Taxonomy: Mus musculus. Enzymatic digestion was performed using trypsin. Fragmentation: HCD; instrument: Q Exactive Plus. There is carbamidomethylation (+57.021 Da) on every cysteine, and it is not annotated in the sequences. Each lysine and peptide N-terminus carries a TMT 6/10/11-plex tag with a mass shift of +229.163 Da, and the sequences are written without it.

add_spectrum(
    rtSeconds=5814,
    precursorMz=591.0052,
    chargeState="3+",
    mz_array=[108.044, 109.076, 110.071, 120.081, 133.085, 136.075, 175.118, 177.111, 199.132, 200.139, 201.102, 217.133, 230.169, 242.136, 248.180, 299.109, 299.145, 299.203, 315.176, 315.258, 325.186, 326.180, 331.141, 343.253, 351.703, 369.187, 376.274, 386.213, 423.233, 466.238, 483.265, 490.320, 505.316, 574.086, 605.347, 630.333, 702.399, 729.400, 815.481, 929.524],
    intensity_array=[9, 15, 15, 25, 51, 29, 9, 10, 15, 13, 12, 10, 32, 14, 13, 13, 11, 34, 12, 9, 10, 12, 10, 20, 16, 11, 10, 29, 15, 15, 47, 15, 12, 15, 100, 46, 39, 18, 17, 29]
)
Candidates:
- LFDPINLVFPPGGR | confident
Modifications: only the fixed ones
Chemical formula: C82[13C]4H132N19[15N]O20
Precursor mass error: -5.3 ppm
Intensity explained: 58%
Bonds covered: 11 of 13
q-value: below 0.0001
Residues whose order the peaks leave open: P11-G13
Marked peaks: {"imm F": 120.081, "y1": 175.118, "cleaved tag": 230.169, "y5++": 242.136, "a1": 315.258, "PIN internal": 325.186, "b1": 343.253, "y4-NH3": 369.187, "y4": 386.213, "y5-NH3": 466.238, "y5": 483.265, "b2": 490.320, "b3": 605.347, "y6": 630.333, "b4": 702.399, "y7": 729.400, "b5": 815.481, "b6": 929.524}